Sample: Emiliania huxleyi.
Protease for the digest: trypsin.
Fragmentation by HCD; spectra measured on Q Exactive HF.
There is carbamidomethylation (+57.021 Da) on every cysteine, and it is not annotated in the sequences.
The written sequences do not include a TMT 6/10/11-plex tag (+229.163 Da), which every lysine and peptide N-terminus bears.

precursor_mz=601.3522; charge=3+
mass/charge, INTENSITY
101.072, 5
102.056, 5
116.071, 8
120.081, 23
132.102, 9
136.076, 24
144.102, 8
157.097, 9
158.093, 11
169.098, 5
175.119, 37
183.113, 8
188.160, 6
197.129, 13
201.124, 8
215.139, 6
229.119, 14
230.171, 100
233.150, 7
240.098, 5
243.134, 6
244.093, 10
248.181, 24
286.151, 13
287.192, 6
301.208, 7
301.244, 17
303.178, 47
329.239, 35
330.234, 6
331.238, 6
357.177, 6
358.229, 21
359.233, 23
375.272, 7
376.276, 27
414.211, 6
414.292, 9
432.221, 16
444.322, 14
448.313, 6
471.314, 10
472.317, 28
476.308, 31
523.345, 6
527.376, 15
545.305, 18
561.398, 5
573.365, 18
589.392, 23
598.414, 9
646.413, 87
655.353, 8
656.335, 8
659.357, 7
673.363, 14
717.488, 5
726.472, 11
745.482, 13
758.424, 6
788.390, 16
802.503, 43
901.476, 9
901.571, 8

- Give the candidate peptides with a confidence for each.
  VFLGVGVLDQLEQR
Assignment confidence: confident, 99%
Runners-up: nothing close

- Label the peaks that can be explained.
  [(101.072, "imm(Q)"), (102.056, "imm(E)"), (120.081, "imm(F)"), (157.097, "int. GV"), (158.093, "y1-NH3"), (175.119, "y1"), (201.124, "int. LD-CO"), (215.139, "int. LE-CO"), (229.119, "int. LD"), (230.171, "cleaved tag"), (243.134, "int. LE"), (244.093, "int. DQ"), (286.151, "y2-NH3"), (301.244, "a1"), (303.178, "y2"), (329.239, "b1"), (357.177, "int. LDQ"), (414.211, "y3-H2O"), (432.221, "y3"), (448.313, "a2"), (476.308, "b2"), (545.305, "y4"), (561.398, "a3"), (589.392, "b3"), (646.413, "b4"), (655.353, "y5-H2O"), (656.335, "y5-NH3"), (673.363, "y5"), (717.488, "a5"), (745.482, "b5"), (788.390, "y6"), (802.503, "b6"), (901.476, "y7"), (901.571, "b7")]

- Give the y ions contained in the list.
  y1, y2, y3, y4, y5, y6 and y7.

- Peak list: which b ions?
  b1, b2, b3, b4, b5, b6 and b7.

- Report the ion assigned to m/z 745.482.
  The annotation at m/z 745.482 is b5, which stands for the first 5 residues (VFLGV), charge 1+.

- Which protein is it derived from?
  Uncharacterized protein (EMIHUDRAFT_450657, R1EBL1), residues 717 to 730.